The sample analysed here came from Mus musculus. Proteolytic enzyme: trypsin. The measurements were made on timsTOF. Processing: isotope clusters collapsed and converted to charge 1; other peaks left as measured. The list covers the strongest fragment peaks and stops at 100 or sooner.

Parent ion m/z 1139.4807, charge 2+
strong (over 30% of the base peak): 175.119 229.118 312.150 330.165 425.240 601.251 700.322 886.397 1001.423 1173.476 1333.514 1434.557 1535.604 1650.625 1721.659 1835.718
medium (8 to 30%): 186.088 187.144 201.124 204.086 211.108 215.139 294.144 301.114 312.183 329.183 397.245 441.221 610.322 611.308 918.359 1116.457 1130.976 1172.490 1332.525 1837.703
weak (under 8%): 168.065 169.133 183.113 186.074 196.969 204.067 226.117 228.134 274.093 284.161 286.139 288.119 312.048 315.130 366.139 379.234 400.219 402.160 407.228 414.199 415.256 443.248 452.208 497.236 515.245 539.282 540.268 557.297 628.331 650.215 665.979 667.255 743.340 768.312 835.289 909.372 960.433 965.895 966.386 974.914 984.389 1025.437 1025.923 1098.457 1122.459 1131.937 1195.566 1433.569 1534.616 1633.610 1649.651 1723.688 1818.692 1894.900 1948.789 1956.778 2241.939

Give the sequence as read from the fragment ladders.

The precursor appears at m/z 1139.4807 with charge 2+; its neutral mass is 2276.947 Da.

Start at 19.018 (water plus a proton) and follow the y series from the C-terminus:
y1 175.119: +156.101 = R
y2 312.183: +137.064 = H
y3 441.221: +129.038 = E
y4 601.251: +160.030 = C(+57.02)
y5 700.322: +99.071 = V
y6 886.397: +186.075 = W
y7 1001.423: +115.026 = D
y8 1116.457: +115.034 = perhaps D
y9 1173.476: +57.019 = G
y10 1333.514: +160.038 = C(+57.02)
y11 1434.557: +101.043 = T
y12 1535.604: +101.047 = T
y13 1650.625: +115.021 = D
y14 1721.659: +71.034 = A
y15 1835.718: +114.059 = N
y16 1948.789: +113.071 = L/I
From the last y ion to the intact peptide (MH+): 329.17 = a gap that this step does not resolve

b-ion ladder, read starting at the N-terminus, from a single proton (1.007):
b2 229.118: +228.111 = maybe D + L/I, or E + V, or M + P; order not shown
b3 330.165: +101.047 = T
b4 443.248: +113.083 = L/I
b5 557.297: +114.049 = N
b6 628.331: +71.034 = A

Sequence with mass gaps: <228.111>TLNADTTC(+57.02)G<115.034>DWVC(+57.02)EHR. Leu and Ile weigh the same, so both are written L.

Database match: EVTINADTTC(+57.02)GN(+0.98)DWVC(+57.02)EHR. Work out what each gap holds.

228.111 = EV (calculated 228.111)
115.034 = N(+0.98) (calculated 115.027)
Whole peptide: calculated 2276.943 Da, measured 2276.947.

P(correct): 99%
What each peak is: y1 175.12; y2 312.18; y3 441.22; y4 601.25; y5 700.32; y6 886.40; y7 1001.42; y8 1116.46; y9 1173.48; y10 1333.51; y10 2+ 667.26; y11 1434.56; y12 1535.60; y12 2+ 768.31; y13 1650.63; y14 1721.66; y15 1835.72; y15 2+ 918.36; y16 1948.79; y16 2+ 974.91; y17 2+ 1025.44; b2 229.12; b3 330.17; b4 443.25; b5 557.30; b6 628.33; y7-NH3 984.39; y8-H2O 1098.46; y13-NH3 1633.61; y15-NH3 1818.69; y16-H2O 2+ 965.90; y16-NH3 2+ 966.39; b2-H2O 211.11; b3-H2O 312.15; b4-H2O 425.24; b5-H2O 539.28; b5-NH3 540.27; b6-H2O 610.32; b6-NH3 611.31; a2 201.12; a4 415.26; parent-NH3 2+ 1130.98; internal NA 186.09; internal TI-CO 187.14; internal TI 215.14; internal IN 228.13; internal ADT 288.12; internal NAD 301.11; internal TIN 329.18; internal TINA 400.22; internal NADT 402.16; internal INAD 414.20